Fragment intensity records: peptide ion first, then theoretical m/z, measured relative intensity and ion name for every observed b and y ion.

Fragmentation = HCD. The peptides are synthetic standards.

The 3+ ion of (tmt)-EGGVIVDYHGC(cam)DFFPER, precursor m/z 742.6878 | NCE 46
175.119:42.0 [y1] 304.162:3.0 [y2] 359.213:18.0 [b1] 401.214:21.0 [y3] 416.234:11.0 [b2] 473.256:69.0 [b3]
548.283:7.0 [y4] 572.324:100.0 [b4] 582.748:1.0 [y9(2+)] 600.317:1.0 [b9(2+)] 685.408:44.0 [b5] 695.351:31.0 [y5]
784.477:9.0 [b6] 810.378:4.0 [y6] 899.504:43.0 [b7] 970.409:4.0 [y7] 1027.430:18.0 [y8] 1062.567:3.0 [b8]
1164.489:3.0 [y9]

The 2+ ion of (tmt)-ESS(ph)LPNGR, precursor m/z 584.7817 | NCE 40
175.119:100.0 [y1] 232.140:26.0 [y2] 346.183:6.0 [y3] 359.213:63.0 [b1] 443.236:84.0 [y4] 446.245:27.0 [b2]
556.320:47.0 [y5]

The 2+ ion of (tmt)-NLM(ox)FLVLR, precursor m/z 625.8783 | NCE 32
175.119:100.0 [y1] 288.203:7.0 [y2] 344.213:35.0 [b1] 387.271:5.0 [y3] 457.297:23.0 [b2] 500.355:6.0 [y4]
604.333:18.0 [b3] 647.424:13.0 [y5] 751.401:31.0 [b4] 794.459:6.0 [y6] 864.485:30.0 [b5] 907.543:8.0 [y7]
963.553:34.0 [b6] 1076.638:15.0 [b7]

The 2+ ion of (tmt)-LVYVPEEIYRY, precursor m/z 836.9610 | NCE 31
338.182:4.0 [y2] 343.254:66.0 [b1] 442.323:57.0 [b2] 485.237:1.0 [y7(2+)] 501.246:3.0 [y3] 605.386:63.0 [b3]
614.330:22.0 [y4] 704.454:100.0 [b4] 743.372:26.0 [y5] 746.424:32.0 [b10(2+)] 872.415:3.0 [y6] 930.550:18.0 [b6]
969.468:83.0 [y7] 1059.592:33.0 [b7] 1068.536:33.0 [y8] 1172.676:13.0 [b8] 1231.599:64.0 [y9] 1330.668:66.0 [y10]
1335.740:5.0 [b9]

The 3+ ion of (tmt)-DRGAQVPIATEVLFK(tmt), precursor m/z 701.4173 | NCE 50
251.153:9.5 [b2(2+)] 279.664:7.9 [b3(2+)] 315.182:14.3 [b4(2+)] 345.197:20.6 [b1] 376.276:77.8 [y1] 379.211:100.0 [b5(2+)]
428.746:38.1 [b6(2+)] 477.272:81.0 [b7(2+)] 501.298:11.1 [b2] 523.344:71.4 [y2] 533.814:27.0 [b8(2+)] 558.320:4.8 [b3]
569.333:12.7 [b9(2+)] 619.856:1.6 [b10(2+)] 629.357:34.9 [b4] 636.428:30.2 [y3] 735.497:7.9 [y4] 757.415:65.1 [b5]
856.484:31.7 [b6] 864.539:3.2 [y5] 953.537:3.2 [b7] 965.587:1.6 [y6] 1036.624:1.6 [y7] 1066.621:4.8 [b8]
1137.658:1.6 [b9] 1367.748:1.6 [b11]

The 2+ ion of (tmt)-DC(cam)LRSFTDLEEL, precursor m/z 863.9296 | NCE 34
132.102:5.0 [y1] 345.197:16.0 [b1] 504.760:1.0 [b6(2+)] 505.228:4.0 [b2] 555.284:3.0 [b7(2+)] 612.798:100.0 [b8(2+)]
618.312:3.0 [b3] 669.340:10.0 [b9(2+)] 733.861:26.0 [b10(2+)] 774.413:1.0 [b4] 798.382:16.0 [b11(2+)] 1224.588:6.0 [b8]
1382.662:3.0 [y11] 1466.715:1.0 [b10]

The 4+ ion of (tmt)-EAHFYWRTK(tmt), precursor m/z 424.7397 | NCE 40
284.158:17.0 [b3(2+)] 317.216:3.0 [y3(2+)] 357.692:4.0 [b4(2+)] 359.213:99.0 [b1] 376.276:19.0 [y1] 410.256:13.0 [y4(2+)]
422.903:2.0 [y7(3+)] 430.250:100.0 [b2] 477.323:27.0 [y2] 491.787:27.0 [y5(2+)] 565.321:30.0 [y6(2+)] 567.309:26.0 [b3]
633.851:2.0 [y7(2+)] 669.369:1.0 [y8(2+)] 714.377:3.0 [b4] 877.441:1.0 [b5]

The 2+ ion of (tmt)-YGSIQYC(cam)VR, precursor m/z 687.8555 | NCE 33
175.119:100.0 [y1] 274.187:15.2 [y2] 393.234:51.1 [b1] 434.218:9.8 [y3] 450.255:16.3 [b2] 537.287:35.9 [b3]
597.281:12.0 [y4] 650.371:47.8 [b4] 725.340:17.4 [y5] 778.430:80.4 [b5] 838.424:9.8 [y6] 925.456:9.8 [y7]
941.493:34.8 [b6] 982.477:55.4 [y8] 1101.524:20.7 [b7] 1200.592:14.1 [b8]

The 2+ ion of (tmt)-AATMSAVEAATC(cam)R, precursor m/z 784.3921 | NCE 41
175.119:75.0 [y1] 301.207:92.0 [b1] 335.150:19.0 [y2] 372.244:63.0 [b2] 436.197:11.0 [y3] 473.292:53.0 [b3]
507.234:11.0 [y4] 578.271:65.0 [y5] 604.333:35.0 [b4] 691.365:63.0 [b5] 707.314:11.0 [y6] 762.402:100.0 [b6]
806.383:10.0 [y7] 861.470:34.0 [b7] 877.420:12.0 [y8] 964.452:20.0 [y9] 990.513:27.0 [b8] 1061.550:10.0 [b9]
1095.492:13.0 [y10] 1132.587:4.0 [b10] 1196.540:14.0 [y11] 1267.577:17.0 [y12]

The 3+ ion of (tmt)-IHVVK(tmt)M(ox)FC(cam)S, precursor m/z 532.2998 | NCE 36
106.050:3.0 [y1] 240.660:34.0 [b2(2+)] 266.081:24.0 [y2] 290.194:33.0 [b3(2+)] 339.729:11.0 [b4(2+)] 343.254:22.0 [b1]
413.149:2.0 [y3] 480.313:100.0 [b2] 518.358:55.0 [b5(2+)] 560.184:1.0 [y4] 579.382:25.0 [b3] 591.875:21.0 [b6(2+)]
665.409:9.0 [b7(2+)] 678.450:5.0 [b4] 917.442:9.0 [y5] 1016.511:4.0 [y6]

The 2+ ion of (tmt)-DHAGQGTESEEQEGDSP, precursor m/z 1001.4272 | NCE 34
116.071:33.0 [y1] 203.103:37.0 [y2] 318.130:2.0 [y3] 345.197:44.0 [b1] 482.256:81.0 [b2] 513.246:52.0 [b8(2+)]
553.293:85.0 [b3] 556.762:44.0 [b9(2+)] 610.315:39.0 [b4] 621.283:58.0 [b10(2+)] 685.805:100.0 [b11(2+)] 738.373:77.0 [b5]
749.834:52.0 [b12(2+)] 761.295:5.0 [y7] 795.395:31.0 [b6] 814.355:31.0 [b13(2+)] 842.866:6.0 [b14(2+)] 896.442:28.0 [b7]
900.380:34.0 [b15(2+)] 943.896:13.0 [b16(2+)] 1025.485:59.0 [b8] 1112.517:18.0 [b9] 1241.560:41.0 [b10] 1370.602:37.0 [b11]
1498.661:12.0 [b12] 1627.703:4.0 [b13]

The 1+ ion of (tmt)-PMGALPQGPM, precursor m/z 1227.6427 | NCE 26
304.133:1.0 [y3] 458.263:5.0 [b2] 515.285:3.0 [b3] 529.244:13.0 [y5] 586.322:20.0 [b4] 642.328:4.0 [y6]
699.406:100.0 [b5] 924.517:12.0 [b7] 981.539:13.0 [b8]